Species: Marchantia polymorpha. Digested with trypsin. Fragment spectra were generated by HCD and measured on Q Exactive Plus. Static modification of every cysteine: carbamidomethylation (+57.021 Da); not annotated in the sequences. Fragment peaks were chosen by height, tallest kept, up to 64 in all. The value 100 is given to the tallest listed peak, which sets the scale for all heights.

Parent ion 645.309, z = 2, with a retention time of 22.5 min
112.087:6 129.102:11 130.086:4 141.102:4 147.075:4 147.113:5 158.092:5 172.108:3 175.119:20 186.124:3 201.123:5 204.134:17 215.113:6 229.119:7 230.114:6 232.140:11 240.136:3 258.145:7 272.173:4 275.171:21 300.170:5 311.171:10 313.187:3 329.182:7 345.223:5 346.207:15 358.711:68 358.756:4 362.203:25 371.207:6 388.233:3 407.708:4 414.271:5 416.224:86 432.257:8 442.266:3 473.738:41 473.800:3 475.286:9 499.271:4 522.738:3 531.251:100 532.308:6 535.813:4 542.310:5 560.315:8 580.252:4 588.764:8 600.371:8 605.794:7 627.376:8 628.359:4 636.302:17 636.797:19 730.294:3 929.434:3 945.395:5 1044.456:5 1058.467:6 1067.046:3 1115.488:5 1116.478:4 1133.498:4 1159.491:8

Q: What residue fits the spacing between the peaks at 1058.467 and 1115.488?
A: Taking the difference yields 57.021, in agreement with glycine (G), residue mass 57.021.

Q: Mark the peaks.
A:
- 175.119: y1
- 232.140: y2
- 345.223: y3
- 432.257: y4
- 560.315: y5
- 358.711: y6^2
- 416.224: y7^2
- 473.738: y8^2
- 531.251: y9^2
- 588.764: y10^2
- 229.119: b2
- 730.294: b6
- 945.395: b8
- 1058.467: b9
- 1115.488: b10
- 158.092: y1-17
- 215.113: y2-17
- 542.310: y5-18
- 407.708: y7-17^2
- 929.434: y8-17
- 1044.456: y9-17
- 522.738: y9-17^2
- 1159.491: y10-17
- 580.252: y10-17^2
- 201.123: a2
- 636.302: p-18^2
- 636.797: p-17^2
- 240.136: int SIG-18
- 258.145: int SIG
- 311.171: int QSI-18
- 329.182: int QSI
- 112.087: imm. R-17

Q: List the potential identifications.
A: {"LDDDDRQSIGR": 0.99}

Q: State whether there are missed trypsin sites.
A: 1 missed: after R6.

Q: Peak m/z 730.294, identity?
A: Peak at m/z 730.294, assigned b6: the first 6 residues (LDDDDR), charge 1+.

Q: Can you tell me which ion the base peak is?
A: What appears at m/z 531.251 is y9^2, namely the last 9 residues (DDDRQSIGR), charge 2+.

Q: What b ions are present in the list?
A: b2, b6, b8, b9 and b10.